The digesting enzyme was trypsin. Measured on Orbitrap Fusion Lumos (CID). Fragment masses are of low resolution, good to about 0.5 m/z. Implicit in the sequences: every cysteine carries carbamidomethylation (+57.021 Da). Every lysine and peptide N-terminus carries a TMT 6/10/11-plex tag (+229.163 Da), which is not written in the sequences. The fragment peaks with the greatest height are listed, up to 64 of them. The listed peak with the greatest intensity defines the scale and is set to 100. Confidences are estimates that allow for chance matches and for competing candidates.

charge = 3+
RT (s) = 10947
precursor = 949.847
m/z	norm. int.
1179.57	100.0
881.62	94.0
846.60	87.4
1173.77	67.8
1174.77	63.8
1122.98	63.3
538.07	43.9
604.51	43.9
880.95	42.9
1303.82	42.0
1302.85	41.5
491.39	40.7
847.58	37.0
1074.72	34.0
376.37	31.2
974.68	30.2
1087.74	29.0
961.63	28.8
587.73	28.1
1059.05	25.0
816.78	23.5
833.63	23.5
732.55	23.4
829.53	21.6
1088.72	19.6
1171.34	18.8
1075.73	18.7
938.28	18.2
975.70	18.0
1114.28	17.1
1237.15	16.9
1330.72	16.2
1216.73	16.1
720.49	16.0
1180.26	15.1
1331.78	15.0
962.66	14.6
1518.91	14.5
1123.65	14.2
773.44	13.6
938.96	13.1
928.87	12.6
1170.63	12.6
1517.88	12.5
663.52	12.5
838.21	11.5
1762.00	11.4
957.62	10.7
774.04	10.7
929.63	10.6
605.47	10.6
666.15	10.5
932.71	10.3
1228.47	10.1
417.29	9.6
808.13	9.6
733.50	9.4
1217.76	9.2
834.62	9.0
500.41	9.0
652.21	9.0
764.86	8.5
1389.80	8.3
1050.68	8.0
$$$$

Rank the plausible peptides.
AAQYGLQLVESQNELQNQLDK [0.99]

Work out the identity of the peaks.
376.37 [y1]; 417.29 [b6++]; 491.39 [y2]; 500.41 [b3]; 538.07 [b8++]; 604.51 [y3]; 605.47 [y3 iso1]; 652.21 [b10++]; 663.52 [b4]; 666.15 [y9++]; 720.49 [b5]; 732.55 [y4]; 733.50 [y4 iso1]; 773.44 [y11++]; 816.78 [b13++]; 833.63 [b6]; 834.62 [b6 iso1]; 838.21 [y12++]; 846.60 [y5]; 847.58 [y5 iso1]; 880.95 [b14++]; 957.62 [y6-NH3]; 961.63 [b7]; 962.66 [b7 iso1]; 974.68 [y6]; 975.70 [y6 iso1]; 1074.72 [b8]; 1075.73 [b8 iso1]; 1087.74 [y7]; 1088.72 [y7 iso1]; 1122.98 [b18++]; 1173.77 [b9]; 1179.57 [b19++]; 1216.73 [y8]; 1217.76 [y8 iso1]; 1302.85 [b10]; 1303.82 [b10 iso1]; 1330.72 [y9]; 1331.78 [y9 iso1]; 1389.80 [b11]; 1517.88 [b12]; 1518.91 [b12 iso1]